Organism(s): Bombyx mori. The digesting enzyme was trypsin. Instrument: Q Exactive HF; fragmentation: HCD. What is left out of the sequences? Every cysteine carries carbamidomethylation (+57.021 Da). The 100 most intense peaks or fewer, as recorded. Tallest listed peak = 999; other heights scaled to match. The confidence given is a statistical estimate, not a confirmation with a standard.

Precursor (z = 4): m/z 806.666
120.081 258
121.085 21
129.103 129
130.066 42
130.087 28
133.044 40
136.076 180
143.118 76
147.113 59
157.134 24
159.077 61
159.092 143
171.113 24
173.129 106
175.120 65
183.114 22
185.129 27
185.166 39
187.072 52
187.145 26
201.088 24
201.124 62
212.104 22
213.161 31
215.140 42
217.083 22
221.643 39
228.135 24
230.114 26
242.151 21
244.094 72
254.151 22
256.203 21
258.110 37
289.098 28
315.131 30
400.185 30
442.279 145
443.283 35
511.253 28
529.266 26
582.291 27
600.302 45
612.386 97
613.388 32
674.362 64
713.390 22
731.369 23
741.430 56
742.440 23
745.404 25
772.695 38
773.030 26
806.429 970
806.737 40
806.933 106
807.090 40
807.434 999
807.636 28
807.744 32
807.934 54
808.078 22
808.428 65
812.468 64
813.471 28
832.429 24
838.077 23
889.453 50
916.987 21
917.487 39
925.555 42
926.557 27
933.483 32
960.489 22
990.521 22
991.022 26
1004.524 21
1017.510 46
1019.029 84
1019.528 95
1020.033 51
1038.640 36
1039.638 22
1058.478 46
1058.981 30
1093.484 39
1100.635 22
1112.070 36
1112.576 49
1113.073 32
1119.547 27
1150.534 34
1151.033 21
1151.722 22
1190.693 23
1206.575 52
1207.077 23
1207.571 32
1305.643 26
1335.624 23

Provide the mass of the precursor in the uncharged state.
M = (m/z − 1.00728) × 4 = 3222.635 Da.

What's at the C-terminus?
The residue is arginine (R).

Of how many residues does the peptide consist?
Length: 30 residues.

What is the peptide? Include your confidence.
DAGATLAICQWGFDDEANHLLLAEGLPAVR - 0.99

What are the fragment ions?
120.081 -> immonium F, 121.085 -> immonium F M+1, 133.044 -> immonium C(cam), 143.118 -> int GL-28, 157.134 -> int LA-28, 159.077 -> a2, 159.092 -> immonium W, 171.113 -> int GL, 175.120 -> y1, 185.129 -> int LA, 187.072 -> b2, 187.145 -> int TL-28, 201.088 -> int EA, 212.104 -> int GAT-18, 215.140 -> int TL, 221.643 -> y4^2+, 230.114 -> int GAT, 244.094 -> b3, 258.110 -> int AEG, 289.098 -> int CQ, 315.131 -> b4, 442.279 -> y4, 443.283 -> y4 M+1, 511.253 -> b6-18, 529.266 -> b6, 582.291 -> b7-18, 600.302 -> b7, 612.386 -> y6, 613.388 -> y6 M+1, 713.390 -> b8, 741.430 -> y7, 812.468 -> y8, 813.471 -> y8 M+1, 916.987 -> y17^2+, 917.487 -> y17^2+ M+1, 925.555 -> y9, 926.557 -> y9 M+1, 990.521 -> y18^2+, 991.022 -> y18^2+ M+1, 1019.029 -> y19^2+, 1019.528 -> y19^2+ M+1, 1020.033 -> y19^2+ M+2, 1038.640 -> y10, 1039.638 -> y10 M+1, 1093.484 -> b20^2+, 1112.070 -> y20^2+, 1112.576 -> y20^2+ M+1, 1113.073 -> y20^2+ M+2, 1151.722 -> y11, 1206.575 -> b22^2+, 1207.077 -> b22^2+ M+1, 1207.571 -> b22^2+ M+2

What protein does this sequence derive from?
T-complex protein 1 subunit epsilon (101743807, A0A8R1WPM8), residues 295 to 324.

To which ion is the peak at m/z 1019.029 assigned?
The ion at m/z 1019.029 is y19^2+, corresponding to the last 19 residues (GFDDEANHLLLAEGLPAVR), charge 2+.

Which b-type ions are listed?
b2, b3, b4, b6, b7, b8, b20 and b22.

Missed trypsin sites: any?
Count: 0.